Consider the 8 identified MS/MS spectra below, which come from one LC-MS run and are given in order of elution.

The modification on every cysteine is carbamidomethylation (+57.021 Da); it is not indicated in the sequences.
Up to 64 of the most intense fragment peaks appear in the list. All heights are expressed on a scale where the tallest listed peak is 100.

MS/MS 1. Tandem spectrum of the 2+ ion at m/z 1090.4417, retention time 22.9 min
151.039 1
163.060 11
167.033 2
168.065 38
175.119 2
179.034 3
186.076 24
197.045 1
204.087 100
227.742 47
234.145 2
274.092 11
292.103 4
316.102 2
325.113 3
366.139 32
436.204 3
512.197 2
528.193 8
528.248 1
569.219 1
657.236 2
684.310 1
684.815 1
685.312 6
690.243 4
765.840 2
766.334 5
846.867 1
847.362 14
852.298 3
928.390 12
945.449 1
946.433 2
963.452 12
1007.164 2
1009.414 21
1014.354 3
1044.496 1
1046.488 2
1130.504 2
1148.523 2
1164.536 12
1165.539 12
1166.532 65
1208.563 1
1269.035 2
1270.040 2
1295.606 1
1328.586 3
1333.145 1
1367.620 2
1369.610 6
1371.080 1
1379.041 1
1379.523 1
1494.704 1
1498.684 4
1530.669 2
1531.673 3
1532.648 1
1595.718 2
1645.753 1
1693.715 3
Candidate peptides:
#1 GIGNWSDSK, glycosylated (about 1216 Da of glycan, composition uncertain) (confidence 90%)
Interpreted peaks:
151.039 1 ?
163.060 11 ?
167.033 2 ?
168.065 38 ox HexNAc-2H2O
175.119 2 ?
179.034 3 ?
186.076 24 ox HexNAc-H2O
197.045 1 ?
204.087 100 ox HexNAc
227.742 47 ?
234.145 2 y2
274.092 11 ?
292.103 4 ?
316.102 2 ?
325.113 3 ?
366.139 32 ox HexHexNAc
436.204 3 y4
512.197 2 ?
528.193 8 ox Hex2HexNAc
528.248 1 b5
569.219 1 ?
657.236 2 ?
684.310 1 ?
684.815 1 ?
685.312 6 Y2(2+)
690.243 4 ?
765.840 2 ?
766.334 5 Y3(2+)
846.867 1 ?
847.362 14 Y4(2+)
852.298 3 ?
928.390 12 Y5(2+)
945.449 1 ?
946.433 2 ?
963.452 12 Y0
1007.164 2 ?
1009.414 21 ?
1014.354 3 ?
1044.496 1 ?
1046.488 2 ?
1130.504 2 ?
1148.523 2 ?
1164.536 12 ?
1165.539 12 ?
1166.532 65 Y1
1208.563 1 ?
1269.035 2 ?
1270.040 2 ?
1295.606 1 ?
1328.586 3 ?
1333.145 1 ?
1367.620 2 ?
1369.610 6 Y2
1371.080 1 ?
1379.041 1 ?
1379.523 1 ?
1494.704 1 ?
1498.684 4 ?
1530.669 2 ?
1531.673 3 Y3
1532.648 1 ?
1595.718 2 ?
1645.753 1 ?
1693.715 3 Y4

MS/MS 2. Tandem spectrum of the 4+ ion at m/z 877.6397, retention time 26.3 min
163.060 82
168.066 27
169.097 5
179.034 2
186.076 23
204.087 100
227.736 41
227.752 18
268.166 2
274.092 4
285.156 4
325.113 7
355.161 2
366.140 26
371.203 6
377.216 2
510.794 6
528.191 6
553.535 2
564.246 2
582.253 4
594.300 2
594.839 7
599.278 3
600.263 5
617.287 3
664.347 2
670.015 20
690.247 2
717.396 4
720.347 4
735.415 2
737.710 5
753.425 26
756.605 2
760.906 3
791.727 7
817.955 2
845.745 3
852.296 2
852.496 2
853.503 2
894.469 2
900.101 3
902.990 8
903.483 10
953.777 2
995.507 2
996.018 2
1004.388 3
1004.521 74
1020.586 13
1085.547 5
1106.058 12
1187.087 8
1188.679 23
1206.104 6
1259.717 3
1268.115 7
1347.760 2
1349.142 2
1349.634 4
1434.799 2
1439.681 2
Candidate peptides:
#1 GN[Glycan:HexNAc2Hex8]LSSSAPAPAVPTALHSK (confidence 90%)
Mods: an N-glycan of composition HexNAc2Hex8 on N2
Calculated monoisotopic mass: 3506.5292 Da
Matched intensity: 68%
Interpreted peaks:
163.060 82 ?
168.066 27 ox HexNAc-2H2O
169.097 5 int AP
179.034 2 ?
186.076 23 ox HexNAc-H2O
204.087 100 ox HexNAc
227.736 41 ?
227.752 18 ?
268.166 2 int PAV
274.092 4 ?
285.156 4 b3
325.113 7 ?
355.161 2 b4-NH3
366.140 26 ox HexHexNAc
371.203 6 y3
377.216 2 y7(2+)
510.794 6 y10(2+)
528.191 6 ox Hex2HexNAc
553.535 2 Y2(4+)
564.246 2 ?
582.253 4 ?
594.300 2 ?
594.839 7 y12(2+)
599.278 3 b7-H2O
600.263 5 b7-NH3
617.287 3 b7
664.347 2 ?
670.015 20 Y1(3+)
690.247 2 ?
717.396 4 y15(2+)
720.347 4 ?
735.415 2 y7-H2O
737.710 5 Y2(3+)
753.425 26 y7
756.605 2 ?
760.906 3 y16(2+)
791.727 7 Y3(3+)
817.955 2 ?
845.745 3 Y4(3+)
852.296 2 ?
852.496 2 y8
853.503 2 y8 M+1
894.469 2 ?
900.101 3 ?
902.990 8 Y0(2+)
903.483 10 ?
953.777 2 ?
995.507 2 ?
996.018 2 ?
1004.388 3 ?
1004.521 74 Y1(2+)
1020.586 13 y10
1085.547 5 ?
1106.058 12 Y2(2+)
1187.087 8 Y3(2+)
1188.679 23 y12
1206.104 6 ?
1259.717 3 y13
1268.115 7 Y4(2+)
1347.760 2 ?
1349.142 2 Y5(2+)
1349.634 4 Y5(2+) M+1
1434.799 2 ?
1439.681 2 ?

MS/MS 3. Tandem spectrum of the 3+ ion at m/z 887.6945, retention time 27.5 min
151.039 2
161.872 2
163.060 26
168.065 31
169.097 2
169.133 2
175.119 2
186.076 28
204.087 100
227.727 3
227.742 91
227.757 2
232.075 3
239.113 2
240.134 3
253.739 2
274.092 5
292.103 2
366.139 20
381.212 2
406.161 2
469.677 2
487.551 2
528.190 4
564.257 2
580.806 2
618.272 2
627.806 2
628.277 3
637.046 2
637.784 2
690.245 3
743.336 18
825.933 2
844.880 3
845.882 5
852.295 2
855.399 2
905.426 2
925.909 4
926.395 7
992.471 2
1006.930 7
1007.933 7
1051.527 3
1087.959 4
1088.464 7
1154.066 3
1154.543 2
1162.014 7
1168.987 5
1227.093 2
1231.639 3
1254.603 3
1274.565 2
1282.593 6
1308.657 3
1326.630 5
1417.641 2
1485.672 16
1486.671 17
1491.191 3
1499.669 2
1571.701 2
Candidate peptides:
#1 CAPVNISCYAK plus an N-glycan near 1378 Da; its composition is open (confidence 90%)
Interpreted peaks:
151.039 2 ?
161.872 2 ?
163.060 26 ?
168.065 31 ox HexNAc-2H2O
169.097 2 int AP
169.133 2 ?
175.119 2 ?
186.076 28 ox HexNAc-H2O
204.087 100 ox HexNAc
227.727 3 ?
227.742 91 ?
227.757 2 ?
232.075 3 b2
239.113 2 ?
240.134 3 ?
253.739 2 ?
274.092 5 ?
292.103 2 ?
366.139 20 ox HexHexNAc
381.212 2 y3
406.161 2 ?
469.677 2 ?
487.551 2 ?
528.190 4 ox Hex2HexNAc
564.257 2 ?
580.806 2 ?
618.272 2 ?
627.806 2 ?
628.277 3 y5
637.046 2 ?
637.784 2 ?
690.245 3 ?
743.336 18 Y1(2+)
825.933 2 ?
844.880 3 Y2(2+)
845.882 5 ?
852.295 2 ?
855.399 2 y7
905.426 2 ?
925.909 4 Y3(2+)
926.395 7 ?
992.471 2 ?
1006.930 7 Y4(2+)
1007.933 7 ?
1051.527 3 y9
1087.959 4 Y5(2+)
1088.464 7 Y5(2+) M+1
1154.066 3 ?
1154.543 2 ?
1162.014 7 ?
1168.987 5 ?
1227.093 2 ?
1231.639 3 ?
1254.603 3 ?
1274.565 2 ?
1282.593 6 Y0
1308.657 3 ?
1326.630 5 ?
1417.641 2 ?
1485.672 16 Y1
1486.671 17 Y1 M+1
1491.191 3 ?
1499.669 2 ?
1571.701 2 ?

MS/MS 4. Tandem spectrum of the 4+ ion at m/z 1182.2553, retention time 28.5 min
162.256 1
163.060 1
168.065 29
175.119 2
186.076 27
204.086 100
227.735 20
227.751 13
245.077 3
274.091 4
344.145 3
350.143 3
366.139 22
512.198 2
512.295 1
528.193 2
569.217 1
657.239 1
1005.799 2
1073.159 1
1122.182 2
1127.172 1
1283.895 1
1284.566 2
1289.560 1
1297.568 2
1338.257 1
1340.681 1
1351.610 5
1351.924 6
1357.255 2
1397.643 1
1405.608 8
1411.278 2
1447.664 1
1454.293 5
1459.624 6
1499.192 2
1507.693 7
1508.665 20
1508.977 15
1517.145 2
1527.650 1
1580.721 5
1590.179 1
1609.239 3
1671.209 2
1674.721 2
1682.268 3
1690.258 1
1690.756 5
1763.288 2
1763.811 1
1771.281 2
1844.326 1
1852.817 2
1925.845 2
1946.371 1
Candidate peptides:
#1 EDVVFTCQVEHDSQPAITENHTVR plus an N-glycan near 1915 Da; its composition is open (confidence 90%)
Interpreted peaks:
162.256 1 ?
163.060 1 ?
168.065 29 ox HexNAc-2H2O
175.119 2 y1
186.076 27 ox HexNAc-H2O
204.086 100 ox HexNAc
227.735 20 ?
227.751 13 ?
245.077 3 b2
274.091 4 ?
344.145 3 b3
350.143 3 ?
366.139 22 ox HexHexNAc
512.198 2 ox HexHexNAcFuc
512.295 1 y4
528.193 2 ox Hex2HexNAc
569.217 1 ?
657.239 1 ?
1005.799 2 ?
1073.159 1 Y2(3+)
1122.182 2 ?
1127.172 1 Y3(3+)
1283.895 1 ?
1284.566 2 ?
1289.560 1 ?
1297.568 2 ?
1338.257 1 ?
1340.681 1 ?
1351.610 5 ?
1351.924 6 ?
1357.255 2 ?
1397.643 1 ?
1405.608 8 ?
1411.278 2 ?
1447.664 1 ?
1454.293 5 ?
1459.624 6 b12
1499.192 2 ?
1507.693 7 Y1(2+)
1508.665 20 ?
1508.977 15 ?
1517.145 2 ?
1527.650 1 ?
1580.721 5 Y1+Fuc(2+)
1590.179 1 ?
1609.239 3 Y2(2+)
1671.209 2 ?
1674.721 2 b14
1682.268 3 Y2+Fuc(2+)
1690.258 1 Y3(2+)
1690.756 5 Y3(2+) M+1
1763.288 2 ?
1763.811 1 ?
1771.281 2 Y4(2+)
1844.326 1 ?
1852.817 2 ?
1925.845 2 ?
1946.371 1 ?

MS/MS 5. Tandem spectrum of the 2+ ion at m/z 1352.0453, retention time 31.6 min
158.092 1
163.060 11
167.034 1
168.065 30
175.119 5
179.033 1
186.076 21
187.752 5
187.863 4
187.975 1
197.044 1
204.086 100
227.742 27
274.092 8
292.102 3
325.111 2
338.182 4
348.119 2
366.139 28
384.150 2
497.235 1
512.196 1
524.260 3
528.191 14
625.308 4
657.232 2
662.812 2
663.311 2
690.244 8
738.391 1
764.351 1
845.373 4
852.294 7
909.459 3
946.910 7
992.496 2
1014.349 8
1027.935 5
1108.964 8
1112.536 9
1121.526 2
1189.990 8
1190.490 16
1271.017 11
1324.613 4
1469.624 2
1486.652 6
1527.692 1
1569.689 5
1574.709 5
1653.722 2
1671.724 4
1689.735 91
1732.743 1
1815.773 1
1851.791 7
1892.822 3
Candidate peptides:
#1 DSYPDGNITWYR, glycosylated (about 1216 Da of glycan, composition uncertain) (confidence 90%)
Interpreted peaks:
158.092 1 y1-NH3
163.060 11 ?
167.034 1 ?
168.065 30 ox HexNAc-2H2O
175.119 5 y1
179.033 1 ?
186.076 21 ox HexNAc-H2O
187.752 5 ?
187.863 4 ?
187.975 1 ?
197.044 1 ?
204.086 100 ox HexNAc
227.742 27 ?
274.092 8 ?
292.102 3 ?
325.111 2 ?
338.182 4 y2
348.119 2 b3-H2O
366.139 28 ox HexHexNAc
384.150 2 int PDGN
497.235 1 int PDGNI
512.196 1 ?
524.260 3 y3
528.191 14 ox Hex2HexNAc
625.308 4 y4
657.232 2 ?
662.812 2 ?
663.311 2 ?
690.244 8 ?
738.391 1 y5
764.351 1 ?
845.373 4 Y1(2+)
852.294 7 ?
909.459 3 y7
946.910 7 Y2(2+)
992.496 2 ?
1014.349 8 ?
1027.935 5 Y3(2+)
1108.964 8 Y4(2+)
1112.536 9 ?
1121.526 2 y9
1189.990 8 Y5(2+)
1190.490 16 Y5(2+) M+1
1271.017 11 ?
1324.613 4 ?
1469.624 2 ?
1486.652 6 Y0
1527.692 1 ?
1569.689 5 ?
1574.709 5 ?
1653.722 2 ?
1671.724 4 ?
1689.735 91 Y1
1732.743 1 ?
1815.773 1 ?
1851.791 7 ?
1892.822 3 Y2

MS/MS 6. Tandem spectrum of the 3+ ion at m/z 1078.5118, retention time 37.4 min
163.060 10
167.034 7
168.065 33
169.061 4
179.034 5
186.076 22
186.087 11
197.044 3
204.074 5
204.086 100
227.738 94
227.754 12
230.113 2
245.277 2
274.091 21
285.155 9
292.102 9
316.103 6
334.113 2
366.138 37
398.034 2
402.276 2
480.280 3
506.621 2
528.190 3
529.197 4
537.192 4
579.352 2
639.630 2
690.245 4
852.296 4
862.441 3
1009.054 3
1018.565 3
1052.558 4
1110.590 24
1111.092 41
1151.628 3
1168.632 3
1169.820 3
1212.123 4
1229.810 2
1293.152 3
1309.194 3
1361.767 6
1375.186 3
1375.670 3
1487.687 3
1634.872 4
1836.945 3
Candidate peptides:
#1 GQVVTTDGTPLVGVNVSFVK, glycosylated (about 1216 Da of glycan, composition uncertain) (confidence 90%)
Interpreted peaks:
163.060 10 ?
167.034 7 ?
168.065 33 ox HexNAc-2H2O
169.061 4 b2-NH3
179.034 5 ?
186.076 22 ox HexNAc-H2O
186.087 11 b2
197.044 3 ?
204.074 5 ?
204.086 100 ox HexNAc
227.738 94 ?
227.754 12 ?
230.113 2 ?
245.277 2 ?
274.091 21 ?
285.155 9 b3
292.102 9 ?
316.103 6 ?
334.113 2 ?
366.138 37 ox HexHexNAc
398.034 2 ?
402.276 2 ?
480.280 3 y4
506.621 2 ?
528.190 3 ox Hex2HexNAc
529.197 4 ?
537.192 4 ?
579.352 2 y5
639.630 2 ?
690.245 4 ?
852.296 4 ?
862.441 3 Y3(3+)
1009.054 3 Y0(2+)
1018.565 3 ?
1052.558 4 ?
1110.590 24 Y1(2+)
1111.092 41 Y1(2+) M+1
1151.628 3 ?
1168.632 3 ?
1169.820 3 ?
1212.123 4 Y2(2+)
1229.810 2 ?
1293.152 3 Y3(2+)
1309.194 3 ?
1361.767 6 ?
1375.186 3 ?
1375.670 3 ?
1487.687 3 ?
1634.872 4 ?
1836.945 3 ?

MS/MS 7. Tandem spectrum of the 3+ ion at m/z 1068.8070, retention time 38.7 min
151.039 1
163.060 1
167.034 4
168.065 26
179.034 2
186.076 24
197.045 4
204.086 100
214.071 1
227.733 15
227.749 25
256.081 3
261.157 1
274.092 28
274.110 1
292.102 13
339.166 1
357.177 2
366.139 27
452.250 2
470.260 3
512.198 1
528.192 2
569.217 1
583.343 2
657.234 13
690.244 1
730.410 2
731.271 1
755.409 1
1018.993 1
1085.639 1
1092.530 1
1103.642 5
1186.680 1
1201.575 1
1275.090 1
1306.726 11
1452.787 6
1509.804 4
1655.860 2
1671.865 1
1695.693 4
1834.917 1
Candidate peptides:
#1 ELNILFLN[Glycan:HexNAc5Hex4Fuc1NeuAc1]K (confidence 90%)
Mods: an N-glycan of composition HexNAc5Hex4Fuc1NeuAc1 on N8
Calculated monoisotopic mass: 3203.4001 Da
Matched intensity: 79%
Interpreted peaks:
151.039 1 ?
163.060 1 ?
167.034 4 ?
168.065 26 ox HexNAc-2H2O
179.034 2 ?
186.076 24 ox HexNAc-H2O
197.045 4 ?
204.086 100 ox HexNAc
214.071 1 ?
227.733 15 ?
227.749 25 ?
256.081 3 ?
261.157 1 y2
274.092 28 ox NeuAc-H2O
274.110 1 ?
292.102 13 ox NeuAc
339.166 1 b3-H2O
357.177 2 b3
366.139 27 ox HexHexNAc
452.250 2 b4-H2O
470.260 3 b4
512.198 1 ox HexHexNAcFuc
528.192 2 ox Hex2HexNAc
569.217 1 ?
583.343 2 b5
657.234 13 ox HexHexNAcNeuAc
690.244 1 ?
730.410 2 b6
731.271 1 ?
755.409 1 Y2(2+)
1018.993 1 ?
1085.639 1 ?
1092.530 1 ?
1103.642 5 Y0
1186.680 1 ?
1201.575 1 ?
1275.090 1 ?
1306.726 11 Y1
1452.787 6 Y1+Fuc
1509.804 4 Y2
1655.860 2 Y2+Fuc
1671.865 1 Y3
1695.693 4 ?
1834.917 1 ?

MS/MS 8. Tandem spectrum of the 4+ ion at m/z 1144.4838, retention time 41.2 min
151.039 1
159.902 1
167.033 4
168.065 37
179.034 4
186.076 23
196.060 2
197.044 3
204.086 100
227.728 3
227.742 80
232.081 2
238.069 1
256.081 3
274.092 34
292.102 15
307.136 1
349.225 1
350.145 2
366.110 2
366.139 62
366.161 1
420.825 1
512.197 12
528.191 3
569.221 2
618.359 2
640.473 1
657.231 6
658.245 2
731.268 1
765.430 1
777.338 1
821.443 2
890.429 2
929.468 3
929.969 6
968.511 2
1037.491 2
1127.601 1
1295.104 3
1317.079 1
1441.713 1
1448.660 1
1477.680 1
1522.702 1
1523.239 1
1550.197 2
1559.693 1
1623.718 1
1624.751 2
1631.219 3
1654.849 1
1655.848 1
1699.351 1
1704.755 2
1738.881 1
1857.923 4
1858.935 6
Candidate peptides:
#1 M[Oxidation]TQESALIFPFLN[Glycan:HexNAc6Hex6Fuc1NeuAc2]K as its M+1 isotope (confidence 90%)
Mods: oxidation on M1 and an N-glycan of composition HexNAc6Hex6Fuc1NeuAc2 on N13
Calculated monoisotopic mass: 4572.8856 Da
Matched intensity: 68%
Interpreted peaks:
151.039 1 ?
159.902 1 ?
167.033 4 ?
168.065 37 ox HexNAc-2H2O
179.034 4 ?
186.076 23 ox HexNAc-H2O
196.060 2 ?
197.044 3 ?
204.086 100 ox HexNAc
227.728 3 ?
227.742 80 ?
232.081 2 ?
238.069 1 ?
256.081 3 ?
274.092 34 ox NeuAc-H2O
292.102 15 ox NeuAc
307.136 1 ?
349.225 1 ?
350.145 2 ?
366.110 2 ?
366.139 62 ox HexHexNAc
366.161 1 ?
420.825 1 ?
512.197 12 ox HexHexNAcFuc
528.191 3 ox Hex2HexNAc
569.221 2 ?
618.359 2 y5
640.473 1 ?
657.231 6 ox HexHexNAcNeuAc
658.245 2 ?
731.268 1 ?
765.430 1 y6
777.338 1 b7
821.443 2 ?
890.429 2 b8
929.468 3 Y1(2+)
929.969 6 Y1(2+) M+1
968.511 2 ?
1037.491 2 b9
1127.601 1 ?
1295.104 3 ?
1317.079 1 ?
1441.713 1 ?
1448.660 1 ?
1477.680 1 ?
1522.702 1 ?
1523.239 1 ?
1550.197 2 ?
1559.693 1 ?
1623.718 1 ?
1624.751 2 ?
1631.219 3 ?
1654.849 1 Y0
1655.848 1 Y0 M+1
1699.351 1 ?
1704.755 2 ?
1738.881 1 ?
1857.923 4 Y1
1858.935 6 Y1 M+1

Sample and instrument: The digest was prepared with trypsin. The data were collected using HCD fragmentation.